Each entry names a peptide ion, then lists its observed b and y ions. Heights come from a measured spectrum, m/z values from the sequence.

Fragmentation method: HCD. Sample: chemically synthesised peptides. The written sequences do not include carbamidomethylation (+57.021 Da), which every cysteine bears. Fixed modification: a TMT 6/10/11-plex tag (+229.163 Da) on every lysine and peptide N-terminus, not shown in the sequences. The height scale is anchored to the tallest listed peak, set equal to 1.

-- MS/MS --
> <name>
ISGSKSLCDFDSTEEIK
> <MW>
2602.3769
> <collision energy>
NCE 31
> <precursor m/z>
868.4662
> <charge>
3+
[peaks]
343.254;0.207 = b1+
376.276;0.652 = y1+
430.286;0.065 = b2+
489.360;0.239 = y2+
509.818;0.076 = b6++
566.361;0.152 = b7++
618.402;0.196 = y3+
646.376;0.174 = b8++
703.889;0.967 = b9++
747.445;0.141 = y4+
777.424;0.196 = b10++
834.937;1.000 = b11++
848.493;0.174 = y5+
878.453;0.141 = b12++
928.977;0.076 = b13++
935.525;0.522 = y6+
993.498;0.196 = b14++
1050.552;0.130 = y7+
1058.019;0.326 = b15++
1114.562;0.196 = b16++
1131.072;0.391 = y16++
1197.620;0.370 = y8+
1312.647;0.098 = y9+
1668.867;0.065 = b11+

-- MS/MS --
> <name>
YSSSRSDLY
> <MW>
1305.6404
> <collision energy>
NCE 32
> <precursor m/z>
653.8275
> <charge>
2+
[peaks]
182.081;0.040 = y1+
295.165;0.020 = y2+
393.234;0.030 = b1+
405.719;0.040 = b5++
449.235;0.010 = b6++
480.266;0.020 = b2+
506.749;0.500 = b7++
563.291;0.060 = b8++
567.298;0.040 = b3+
653.325;0.210 = y5+
654.330;1.000 = b4+
827.389;0.020 = y7+
914.421;0.070 = y8+
1012.490;0.010 = b7+

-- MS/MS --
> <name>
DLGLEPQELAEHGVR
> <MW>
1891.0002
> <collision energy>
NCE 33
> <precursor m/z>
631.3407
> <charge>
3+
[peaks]
175.119;0.110 = y1+
234.638;0.070 = y4++
274.187;0.020 = y2+
299.159;0.020 = y5++
331.209;0.140 = y3+
334.677;0.060 = y6++
345.197;0.070 = b1+
391.219;0.070 = y7++
455.741;0.020 = y8++
458.281;0.070 = b2+
468.268;0.250 = y4+
515.303;0.390 = b3+
519.770;0.030 = y9++
568.296;0.460 = y10++
597.310;0.190 = y5+
628.387;0.590 = b4+
668.347;0.410 = y6+
757.429;1.000 = b5+
781.432;0.250 = y7+
910.474;0.240 = y8+
982.541;0.030 = b7+
1038.533;0.070 = y9+
1111.583;0.050 = b8+
1135.585;0.120 = y10+

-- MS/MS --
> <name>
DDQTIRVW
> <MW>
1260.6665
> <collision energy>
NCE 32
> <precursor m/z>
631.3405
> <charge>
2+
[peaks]
205.097;0.150 = y1+
304.166;0.100 = y2+
345.197;0.190 = b1+
460.224;0.560 = b2+
479.761;1.000 = b6++
529.296;0.200 = b7++
573.351;0.070 = y4+
588.283;0.180 = b3+
674.398;0.060 = y5+
689.330;0.500 = b4+
802.457;0.850 = y6+
917.484;0.420 = y7+